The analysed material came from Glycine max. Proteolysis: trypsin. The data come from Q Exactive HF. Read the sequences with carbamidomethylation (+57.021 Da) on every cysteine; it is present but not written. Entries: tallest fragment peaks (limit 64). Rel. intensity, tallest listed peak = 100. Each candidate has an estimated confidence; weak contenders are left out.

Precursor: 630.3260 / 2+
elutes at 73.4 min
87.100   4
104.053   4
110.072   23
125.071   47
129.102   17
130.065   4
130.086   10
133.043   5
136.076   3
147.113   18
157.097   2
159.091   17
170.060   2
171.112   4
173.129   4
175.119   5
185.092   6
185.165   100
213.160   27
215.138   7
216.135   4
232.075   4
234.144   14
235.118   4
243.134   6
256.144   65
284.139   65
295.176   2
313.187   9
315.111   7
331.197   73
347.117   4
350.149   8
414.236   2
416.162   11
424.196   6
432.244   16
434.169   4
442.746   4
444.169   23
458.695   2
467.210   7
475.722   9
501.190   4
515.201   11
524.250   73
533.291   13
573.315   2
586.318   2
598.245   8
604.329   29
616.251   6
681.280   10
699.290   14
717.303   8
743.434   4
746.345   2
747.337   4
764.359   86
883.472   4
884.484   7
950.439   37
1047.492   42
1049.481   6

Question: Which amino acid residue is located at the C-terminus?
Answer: K, that is, lysine.

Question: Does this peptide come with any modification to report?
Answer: Negative.

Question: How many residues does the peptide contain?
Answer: Length: 11 residues.

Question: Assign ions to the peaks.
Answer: 147.113 -> y1+ | 234.144 -> y2+ | 331.197 -> y3+ | 432.244 -> y4+ | 533.291 -> y5+ | 604.329 -> y6+ | 764.359 -> y7+ | 950.439 -> y8+ | 475.722 -> y8++ | 1047.492 -> y9+ | 524.250 -> y9++ | 213.160 -> b2+ | 129.102 -> y1-H2O+ | 130.086 -> y1-NH3+ | 216.135 -> y2-H2O+ | 313.187 -> y3-H2O+ | 414.236 -> y4-H2O+ | 586.318 -> y6-H2O+ | 746.345 -> y7-H2O+ | 747.337 -> y7-NH3+ | 467.210 -> y8-NH3++ | 185.165 -> a2+ | 157.097 -> int. PS-CO | 185.092 -> int. PS | 232.075 -> int. CA | 256.144 -> int. PW-CO | 284.139 -> int. PW | 347.117 -> int. WC | 434.169 -> int. CATT | 444.169 -> int. PWC | 616.251 -> int. PWCAT | 717.303 -> int. PWCATT | 133.043 -> immonium C(cam) | 159.091 -> immonium W

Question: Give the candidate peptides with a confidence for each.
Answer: IVPWCATTPSK
Reliability: confident, 99%